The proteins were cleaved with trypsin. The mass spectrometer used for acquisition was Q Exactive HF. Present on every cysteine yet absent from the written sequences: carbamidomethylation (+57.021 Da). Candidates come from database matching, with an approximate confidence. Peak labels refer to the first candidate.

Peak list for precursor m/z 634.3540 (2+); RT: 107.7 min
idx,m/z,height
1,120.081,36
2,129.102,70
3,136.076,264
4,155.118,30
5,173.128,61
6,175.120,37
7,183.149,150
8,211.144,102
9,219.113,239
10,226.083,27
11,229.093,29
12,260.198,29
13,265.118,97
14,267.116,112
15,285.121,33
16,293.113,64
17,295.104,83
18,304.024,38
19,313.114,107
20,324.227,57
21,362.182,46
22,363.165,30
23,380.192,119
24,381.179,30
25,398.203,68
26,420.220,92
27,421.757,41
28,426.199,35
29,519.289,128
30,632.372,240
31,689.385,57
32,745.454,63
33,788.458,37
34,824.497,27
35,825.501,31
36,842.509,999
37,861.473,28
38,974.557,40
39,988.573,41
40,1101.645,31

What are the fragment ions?
y1 at 175.120 | y4 at 420.220 | y5 at 519.289 | y6 at 632.372 | y7 at 745.454 | y8 at 842.509 | y8^2+ at 421.757 | b2 at 226.083 | b3 at 313.114 | b4 at 426.199 | y8-H2O at 824.497 | b3-H2O at 295.104 | a3 at 285.121 | a4 at 398.203 | internal IP-CO at 183.149 | internal IP at 211.144 | internal IPI at 324.227

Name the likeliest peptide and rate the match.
{"[-17.0265]-QNSIPIIVSSAR": "99%"}